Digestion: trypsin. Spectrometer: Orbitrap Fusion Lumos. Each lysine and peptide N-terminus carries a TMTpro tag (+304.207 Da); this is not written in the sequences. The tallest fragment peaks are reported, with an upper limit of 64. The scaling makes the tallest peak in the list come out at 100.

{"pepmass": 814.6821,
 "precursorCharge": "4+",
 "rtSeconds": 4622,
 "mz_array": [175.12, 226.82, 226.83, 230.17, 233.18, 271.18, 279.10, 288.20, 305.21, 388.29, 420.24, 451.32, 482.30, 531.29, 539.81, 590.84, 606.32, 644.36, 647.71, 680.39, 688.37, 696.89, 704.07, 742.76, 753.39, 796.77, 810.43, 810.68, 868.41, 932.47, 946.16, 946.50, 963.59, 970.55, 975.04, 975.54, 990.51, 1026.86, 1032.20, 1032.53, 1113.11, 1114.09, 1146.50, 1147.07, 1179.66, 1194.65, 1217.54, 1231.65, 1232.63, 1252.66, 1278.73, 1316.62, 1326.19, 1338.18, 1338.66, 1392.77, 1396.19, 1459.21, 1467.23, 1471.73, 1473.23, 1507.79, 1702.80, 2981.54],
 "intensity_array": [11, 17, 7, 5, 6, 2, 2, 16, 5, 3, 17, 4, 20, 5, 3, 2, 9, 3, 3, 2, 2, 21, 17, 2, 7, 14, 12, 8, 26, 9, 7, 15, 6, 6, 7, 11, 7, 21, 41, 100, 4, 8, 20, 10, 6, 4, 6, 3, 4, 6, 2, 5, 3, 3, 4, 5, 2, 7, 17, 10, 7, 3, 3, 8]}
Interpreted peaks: 175.12 = y1 +R, 288.20 = y2 +L, 531.29 = y4 +NE, 963.59 = y5 +K, 482.30 = y5++, 539.81 = y6++ +D, 1179.66 = y7 +T, 1278.73 = y8 +V, 1392.77 = y9 +N, 696.89 = y9++, 1507.79 = y10 +D, 970.55 = y11++ +K, 680.39 = y12+++ +V, 704.07 = y13+++ +A, 1113.11 = y14++ +D, 1194.65 = y15++ +Y, 796.77 = y15+++, 946.16 = y18+++ +WFD, 420.24 = b1 +D, 606.32 = b2 +W, 753.39 = b3 +F, 868.41 = b4 +D, 1146.50 = b6 +YD, 1217.54 = b7 +A, 1316.62 = b8 +V, 932.47 = b10++ +KD, 1147.07 = b14++, 271.18 = y2-NH3, 688.37 = y9-NH3++, 810.43 = precursor-NH3++++, 279.10 = internal DY, 305.21 = intact tag, 810.68 = precursor-NH3++++ iso1, 946.50 = y18+++ iso1
Assignment: DWFDYDAVKDNVTDKNELR
Conf.: near certain
Formula: C127[13C]21H226N30[15N]6O45
Monoisotopic mass: 3254.7029 Da
Error: -1.1 ppm
Bond coverage: 17 of 18
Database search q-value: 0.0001
Neutral mass: 3254.699 Da